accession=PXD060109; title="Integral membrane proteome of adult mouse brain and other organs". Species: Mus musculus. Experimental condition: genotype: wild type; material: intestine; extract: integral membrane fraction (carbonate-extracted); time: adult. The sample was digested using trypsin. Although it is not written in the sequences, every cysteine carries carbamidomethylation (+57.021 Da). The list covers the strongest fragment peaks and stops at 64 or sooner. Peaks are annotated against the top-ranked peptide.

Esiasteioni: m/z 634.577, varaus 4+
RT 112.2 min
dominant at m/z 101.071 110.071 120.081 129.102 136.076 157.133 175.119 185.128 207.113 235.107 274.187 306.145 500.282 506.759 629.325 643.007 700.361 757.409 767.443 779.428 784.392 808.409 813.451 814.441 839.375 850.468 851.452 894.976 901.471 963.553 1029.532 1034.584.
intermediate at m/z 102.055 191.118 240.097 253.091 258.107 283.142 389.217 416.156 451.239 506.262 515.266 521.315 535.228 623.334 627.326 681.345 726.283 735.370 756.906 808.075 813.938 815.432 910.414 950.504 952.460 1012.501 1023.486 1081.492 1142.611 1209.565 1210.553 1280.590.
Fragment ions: 175.12 [y1] | 274.19 [y2] | 500.28 [y4] | 629.33 [y5] | 814.44 [y7] | 901.47 [y8] | 451.24 [y8^2] | 1029.53 [y9] | 515.27 [y9^2] | 1142.61 [y10] | 700.36 [y12^2] | 756.91 [y13^2] | 813.45 [y14^2] | 894.98 [y15^2] | 735.37 [y18^3] | 784.39 [y19^3] | 808.08 [y20^3] | 185.13 [b2] | 910.41 [b7] | 1023.49 [b8] | 1012.50 [y9-17] | 506.26 [y9-18^2] | 506.76 [y9-17^2] | 627.33 [y11-17^2] | 157.13 [a2] | 240.10 [int EQ-18] | 253.09 [int DH] | 258.11 [int EQ] | 416.16 [int YDH] | 101.07 [immonium Q] | 102.06 [immonium E] | 110.07 [immonium H] | 120.08 [immonium F] | 136.08 [immonium Y] | 757.41 [y13^2+i] | 808.41 [y20^3+i]
Best candidate: LAFYDHYLIEQIQSGKEPEVR 99%
Modifications: none
Formula: C116H175N29O35
Intensity explained: 67%
Cleavages seen: 15 of 20
From protein: Phospholipid-transporting ATPase IC (Atp8b1, Q148W0)
Protein's organism: Mus musculus
Measured neutral mass: 2534.279 Da
Order taken from the database: Y4-H6, E10-Q11, G15-K16, P18-E19
Looks chimeric with: AYALAGVSFEIK/2 at m/z 634.85, with 235.11 [b2] | 306.15 [b3] | 779.43 [y7] | 850.47 [y8] | 963.55 [y9] | 1034.58 [y10]